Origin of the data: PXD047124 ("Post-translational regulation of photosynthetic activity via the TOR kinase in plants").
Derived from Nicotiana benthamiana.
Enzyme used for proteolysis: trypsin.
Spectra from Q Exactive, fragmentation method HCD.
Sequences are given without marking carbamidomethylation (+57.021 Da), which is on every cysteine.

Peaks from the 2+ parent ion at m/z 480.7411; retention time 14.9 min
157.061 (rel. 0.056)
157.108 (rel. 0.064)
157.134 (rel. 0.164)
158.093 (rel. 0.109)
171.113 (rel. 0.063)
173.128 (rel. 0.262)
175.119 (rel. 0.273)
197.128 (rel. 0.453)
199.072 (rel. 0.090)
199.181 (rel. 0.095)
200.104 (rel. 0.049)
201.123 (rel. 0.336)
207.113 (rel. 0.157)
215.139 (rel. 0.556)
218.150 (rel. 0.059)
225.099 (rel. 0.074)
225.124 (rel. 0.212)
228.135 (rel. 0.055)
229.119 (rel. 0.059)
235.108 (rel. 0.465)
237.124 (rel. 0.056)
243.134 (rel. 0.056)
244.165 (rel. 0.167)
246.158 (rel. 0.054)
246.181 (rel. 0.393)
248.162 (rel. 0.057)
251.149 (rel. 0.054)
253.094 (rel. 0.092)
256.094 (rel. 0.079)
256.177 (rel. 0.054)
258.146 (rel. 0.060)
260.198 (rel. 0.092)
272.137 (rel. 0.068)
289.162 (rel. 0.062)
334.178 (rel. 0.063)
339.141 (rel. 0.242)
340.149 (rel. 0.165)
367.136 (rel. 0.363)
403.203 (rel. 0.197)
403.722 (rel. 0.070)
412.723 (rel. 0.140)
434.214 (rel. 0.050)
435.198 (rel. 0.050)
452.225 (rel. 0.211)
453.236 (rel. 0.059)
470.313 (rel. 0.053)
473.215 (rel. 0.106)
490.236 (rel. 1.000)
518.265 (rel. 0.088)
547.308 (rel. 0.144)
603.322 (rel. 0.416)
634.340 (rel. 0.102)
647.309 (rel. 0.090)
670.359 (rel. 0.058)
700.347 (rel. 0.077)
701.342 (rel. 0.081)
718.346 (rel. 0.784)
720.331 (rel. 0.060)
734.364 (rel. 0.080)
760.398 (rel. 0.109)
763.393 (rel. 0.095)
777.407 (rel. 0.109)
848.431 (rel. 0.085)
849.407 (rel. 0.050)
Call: ELDLSNNR - 98%
PTMs: none
Formula: C38H65N13O16
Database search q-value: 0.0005
Neutral mass: 959.468 Da
Interpreted peaks: 157.108 -> y(1)-H2O; 158.093 -> y(1)-NH3; 173.128 -> internal-LS-CO; 175.119 -> y(1); 201.123 -> internal-LS; 215.139 -> a(2); 225.124 -> b(2)-H2O; 229.119 -> internal-LD; 243.134 -> b(2); 272.137 -> y(2)-NH3; 289.162 -> y(2); 340.149 -> b(3)-H2O; 403.203 -> y(3); 453.236 -> b(4)-H2O; 473.215 -> y(4)-NH3; 490.236 -> y(4); 603.322 -> y(5); 718.346 -> y(6)